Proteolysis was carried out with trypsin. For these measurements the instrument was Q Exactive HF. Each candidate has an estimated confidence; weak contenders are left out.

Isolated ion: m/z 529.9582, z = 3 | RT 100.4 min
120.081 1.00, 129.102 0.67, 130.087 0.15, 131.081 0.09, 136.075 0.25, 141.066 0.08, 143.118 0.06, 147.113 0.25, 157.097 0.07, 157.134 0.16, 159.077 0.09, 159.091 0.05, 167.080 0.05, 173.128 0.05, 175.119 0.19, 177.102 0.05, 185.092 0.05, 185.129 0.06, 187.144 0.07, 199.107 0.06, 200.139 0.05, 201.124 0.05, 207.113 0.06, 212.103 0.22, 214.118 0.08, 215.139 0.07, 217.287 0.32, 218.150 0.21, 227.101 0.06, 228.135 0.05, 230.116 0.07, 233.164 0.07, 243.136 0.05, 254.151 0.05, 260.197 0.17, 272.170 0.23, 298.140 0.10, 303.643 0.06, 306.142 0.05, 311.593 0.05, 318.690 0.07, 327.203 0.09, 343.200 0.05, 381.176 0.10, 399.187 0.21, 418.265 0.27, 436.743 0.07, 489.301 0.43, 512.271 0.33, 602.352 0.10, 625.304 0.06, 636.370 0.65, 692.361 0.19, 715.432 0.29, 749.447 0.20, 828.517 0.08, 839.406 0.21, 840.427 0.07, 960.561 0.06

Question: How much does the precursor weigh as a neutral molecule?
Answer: Neutral mass: 1586.853 Da; formula: (m/z − 1.00728) × 3.

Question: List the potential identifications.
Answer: IPEATPTELFASLAK
ID confidence: confident, 99%

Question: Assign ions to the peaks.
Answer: 147.11 = y1+, 218.15 = y2+, 418.27 = y4+, 489.30 = y5+, 636.37 = y6+, 318.69 = y6++, 749.45 = y7+, 512.27 = b5+, 839.41 = b8+, 129.10 = y1-H2O+, 130.09 = y1-NH3+, 200.14 = y2-H2O+, 201.12 = y2-NH3+, 692.36 = b7-H2O+, 131.08 = internal-AS-CO, 141.07 = internal-AS-H2O, 157.13 = internal-LA-CO, 159.08 = internal-AS, 185.13 = internal-LA, 199.11 = internal-TP, 227.10 = internal-PE, 298.14 = internal-PEA, 306.14 = internal-FAS, 343.20 = internal-ASLA, 399.19 = internal-PEAT, 120.08 = imm(F)